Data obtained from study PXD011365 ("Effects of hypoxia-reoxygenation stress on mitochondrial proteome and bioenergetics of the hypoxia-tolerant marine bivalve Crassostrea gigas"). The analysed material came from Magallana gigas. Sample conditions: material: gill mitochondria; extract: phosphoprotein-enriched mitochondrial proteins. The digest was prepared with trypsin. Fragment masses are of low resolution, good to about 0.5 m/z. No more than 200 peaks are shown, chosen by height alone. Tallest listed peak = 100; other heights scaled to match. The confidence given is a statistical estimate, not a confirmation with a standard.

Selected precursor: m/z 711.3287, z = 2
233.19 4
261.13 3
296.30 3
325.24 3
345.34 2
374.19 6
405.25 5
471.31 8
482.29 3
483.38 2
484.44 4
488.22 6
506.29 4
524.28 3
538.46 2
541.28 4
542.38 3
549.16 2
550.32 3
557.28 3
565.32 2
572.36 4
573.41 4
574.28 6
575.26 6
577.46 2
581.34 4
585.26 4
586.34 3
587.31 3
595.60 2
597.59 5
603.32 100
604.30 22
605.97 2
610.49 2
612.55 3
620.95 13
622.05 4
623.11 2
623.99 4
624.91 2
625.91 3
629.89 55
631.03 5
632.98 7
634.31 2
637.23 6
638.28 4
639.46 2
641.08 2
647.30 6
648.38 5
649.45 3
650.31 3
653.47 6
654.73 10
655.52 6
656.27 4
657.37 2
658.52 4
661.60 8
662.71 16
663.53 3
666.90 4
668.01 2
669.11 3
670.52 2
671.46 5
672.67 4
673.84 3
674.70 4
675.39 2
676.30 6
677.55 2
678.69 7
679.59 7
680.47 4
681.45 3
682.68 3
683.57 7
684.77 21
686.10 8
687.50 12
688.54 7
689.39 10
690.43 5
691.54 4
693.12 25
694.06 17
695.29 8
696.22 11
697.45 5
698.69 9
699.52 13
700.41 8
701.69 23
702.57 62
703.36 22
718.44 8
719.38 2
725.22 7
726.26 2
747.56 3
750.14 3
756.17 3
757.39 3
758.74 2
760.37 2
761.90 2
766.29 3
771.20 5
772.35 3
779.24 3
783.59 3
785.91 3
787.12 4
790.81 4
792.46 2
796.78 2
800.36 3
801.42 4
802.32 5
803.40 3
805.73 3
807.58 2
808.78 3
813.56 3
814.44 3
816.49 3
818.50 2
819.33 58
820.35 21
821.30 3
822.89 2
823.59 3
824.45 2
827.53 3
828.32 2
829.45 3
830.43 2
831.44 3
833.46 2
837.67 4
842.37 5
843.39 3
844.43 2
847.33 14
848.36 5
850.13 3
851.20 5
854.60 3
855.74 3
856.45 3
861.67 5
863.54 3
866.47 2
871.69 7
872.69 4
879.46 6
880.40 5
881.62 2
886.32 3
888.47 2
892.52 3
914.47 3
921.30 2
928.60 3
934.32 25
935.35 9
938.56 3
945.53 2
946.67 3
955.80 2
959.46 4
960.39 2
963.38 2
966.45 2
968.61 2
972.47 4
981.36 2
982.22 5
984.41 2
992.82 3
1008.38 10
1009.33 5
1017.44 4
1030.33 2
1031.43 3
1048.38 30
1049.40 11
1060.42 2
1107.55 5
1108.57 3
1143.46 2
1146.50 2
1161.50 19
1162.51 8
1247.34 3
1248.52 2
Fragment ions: 603.32 [y5]; 702.57 [precursor-H2O²⁺]; 819.33 [b7]; 629.89 [y11²⁺]; 1048.38 [y9]; 934.32 [y8]; 604.30 [y5 13C]; 820.35 [b7 13C]; 1161.50 [y10]; 847.33 [y7]; 620.95 [y11-H2O²⁺]; 1049.40 [y9 13C]; 935.35 [y8 13C]; 471.31 [b4-NH3]; 1162.51 [y10 13C]; 374.19 [b3]; 802.32 [b7-NH3]; 405.25 [y3]; 848.36 [y7 13C]; 506.29 [y4]; 1017.44 [b9]; 261.13 [b2]; 803.40 [b7-NH3 13C]; 557.28 [b5-H2O]
ID: YPLNSEDPTTER [99%]
Modifications: none | Molecular formula: C60H92N16O24 | Mass error: -2.9 ppm | Backbone bonds with an ion: 8 of 11 | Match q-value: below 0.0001